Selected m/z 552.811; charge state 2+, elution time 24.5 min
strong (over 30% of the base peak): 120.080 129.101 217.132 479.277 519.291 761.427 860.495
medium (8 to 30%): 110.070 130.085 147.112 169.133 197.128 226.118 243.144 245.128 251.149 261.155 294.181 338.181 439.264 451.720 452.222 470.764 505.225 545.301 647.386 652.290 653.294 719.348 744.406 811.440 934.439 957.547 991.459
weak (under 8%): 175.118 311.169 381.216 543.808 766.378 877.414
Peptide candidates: {"FPVNKPQFK": "99%"}
PTMs: none
Molecular formula: C54H81N13O12
Source protein: Major facilitator superfamily MFS_1 (Fjoh_2190, A5FHU5)
Annotation: 120.080 (immonium F), 129.101 (y1-H2O), 130.085 (y1-NH3), 147.112 (y1), 169.133 (internal PV-CO), 197.128 (internal PV), 217.132 (a2), 226.118 (internal PQ), 243.144 (internal NK), 245.128 (b2), 294.181 (y2), 311.169 (internal PVN), 381.216 (y6++), 439.264 (internal PVNK), 479.277 (y8++), 519.291 (y4), 543.808 (precursor-H2O++), 647.386 (y5), 744.406 (y6-NH3), 761.427 (y6), 811.440 (b7), 860.495 (y7), 957.547 (y8)

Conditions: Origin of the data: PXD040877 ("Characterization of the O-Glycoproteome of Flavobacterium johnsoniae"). Biological source: Flavobacterium johnsoniae UW101. Recorded for this sample: strain: UW101; material: soluble fraction; extract: SDS-PAGE gel bands, trypsin digest. The proteins underwent trypsin digestion. Data were collected on Orbitrap Fusion Lumos.